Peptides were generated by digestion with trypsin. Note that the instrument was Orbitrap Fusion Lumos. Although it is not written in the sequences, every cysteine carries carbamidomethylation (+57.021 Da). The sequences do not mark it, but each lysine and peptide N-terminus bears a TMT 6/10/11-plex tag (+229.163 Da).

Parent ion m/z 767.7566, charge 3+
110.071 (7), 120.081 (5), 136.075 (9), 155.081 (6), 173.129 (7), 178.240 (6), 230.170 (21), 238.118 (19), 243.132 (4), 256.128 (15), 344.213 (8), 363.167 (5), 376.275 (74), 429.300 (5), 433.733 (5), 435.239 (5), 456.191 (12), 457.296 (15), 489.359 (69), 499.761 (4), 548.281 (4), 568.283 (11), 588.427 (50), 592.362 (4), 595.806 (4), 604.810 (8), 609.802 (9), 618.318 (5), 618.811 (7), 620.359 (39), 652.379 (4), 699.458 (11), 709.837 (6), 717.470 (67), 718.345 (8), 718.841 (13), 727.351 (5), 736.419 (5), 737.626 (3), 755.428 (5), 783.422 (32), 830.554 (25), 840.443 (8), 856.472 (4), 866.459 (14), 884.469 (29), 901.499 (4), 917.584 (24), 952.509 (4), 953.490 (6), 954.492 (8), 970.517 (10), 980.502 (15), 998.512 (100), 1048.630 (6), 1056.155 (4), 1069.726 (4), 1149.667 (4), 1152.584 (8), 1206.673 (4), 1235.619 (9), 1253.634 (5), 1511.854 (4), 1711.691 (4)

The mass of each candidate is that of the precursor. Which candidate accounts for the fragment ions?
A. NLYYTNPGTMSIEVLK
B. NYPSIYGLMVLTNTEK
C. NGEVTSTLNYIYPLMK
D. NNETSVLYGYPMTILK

Option A: NLYYTNPGTMSIEVLK. Number of matched b and y ions: 17 for A, 2 for B, 2 for C and 3 for D.

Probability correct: 99%
Marked peaks:
* 376.275 = y_1 +K
* 489.359 = y_2 +L
* 588.427 = y_3 +V
* 717.470 = y_4 +E
* 830.554 = y_5 +I
* 917.584 = y_6 +S
* 1048.630 = y_7 +M
* 1149.667 = y_8 +T
* 652.379 = y_10++ +PG
* 344.213 = b_1 +N
* 457.296 = b_2 +L
* 620.359 = b_3 +Y
* 783.422 = b_4 +Y
* 884.469 = b_5 +T
* 998.512 = b_6 +N
* 1152.584 = b_8 +PG
* 1253.634 = b_9 +T
* 699.458 = y_4-H2O
* 970.517 = y_15-H2O++
* 866.459 = b_5-H2O
* 980.502 = b_6-H2O
* 1235.619 = b_9-H2O
* 429.300 = a_2
* 592.362 = a_3
* 755.428 = a_4
* 856.472 = a_5
* 155.081 = int. PG
* 238.118 = int. PGT-H2O
* 243.132 = int. IE
* 256.128 = int. PGT
* 136.075 = Y immonium
* 230.170 = cleaved tag